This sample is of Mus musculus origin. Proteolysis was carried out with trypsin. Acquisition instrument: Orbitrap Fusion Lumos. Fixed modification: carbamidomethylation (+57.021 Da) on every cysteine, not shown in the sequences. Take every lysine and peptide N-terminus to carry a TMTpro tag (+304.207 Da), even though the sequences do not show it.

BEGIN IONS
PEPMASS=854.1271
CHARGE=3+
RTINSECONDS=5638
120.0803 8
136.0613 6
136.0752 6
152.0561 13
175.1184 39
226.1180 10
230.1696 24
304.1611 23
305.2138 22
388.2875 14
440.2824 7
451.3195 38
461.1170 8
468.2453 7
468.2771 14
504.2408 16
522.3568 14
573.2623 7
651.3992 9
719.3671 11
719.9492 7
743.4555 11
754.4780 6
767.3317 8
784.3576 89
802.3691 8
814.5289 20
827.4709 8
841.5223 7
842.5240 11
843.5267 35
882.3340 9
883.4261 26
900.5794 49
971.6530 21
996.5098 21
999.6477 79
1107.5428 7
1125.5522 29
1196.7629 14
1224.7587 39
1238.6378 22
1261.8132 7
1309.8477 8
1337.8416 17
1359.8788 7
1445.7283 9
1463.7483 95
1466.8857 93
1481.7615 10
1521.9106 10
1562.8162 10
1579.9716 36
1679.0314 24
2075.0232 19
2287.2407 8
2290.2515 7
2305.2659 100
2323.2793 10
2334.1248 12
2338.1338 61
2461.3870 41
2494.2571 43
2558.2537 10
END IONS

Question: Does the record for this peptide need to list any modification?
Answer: Yes, it is modified: phosphorylation on S12.

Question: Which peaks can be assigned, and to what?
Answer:
- 136.0752: Imm-Y
- 175.1184: y1
- 226.1180: int. PQ
- 304.1611: y2
- 305.2138: tag ion
- 440.2824: a1
- 468.2453: int. PQLE
- 468.2771: b1
- 504.2408: y4
- 573.2623: y5-H3PO4
- 784.3576: y7-H3PO4
- 882.3340: y7
- 883.4261: y8-H3PO4
- 900.5794: b2
- 971.6530: a3
- 996.5098: y9-H3PO4
- 999.6477: b3
- 1125.5522: y10-H3PO4
- 1196.7629: a5
- 1224.7587: b5
- 1238.6378: y11-H3PO4
- 1309.8477: a6
- 1337.8416: b6
- 1463.7483: y13-H3PO4
- 1466.8857: b7
- 1562.8162: y14-H3PO4
- 1579.9716: b8
- 1679.0314: b9

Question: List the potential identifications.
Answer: YKVPQLEIVPNS(+79.97)AEER (high)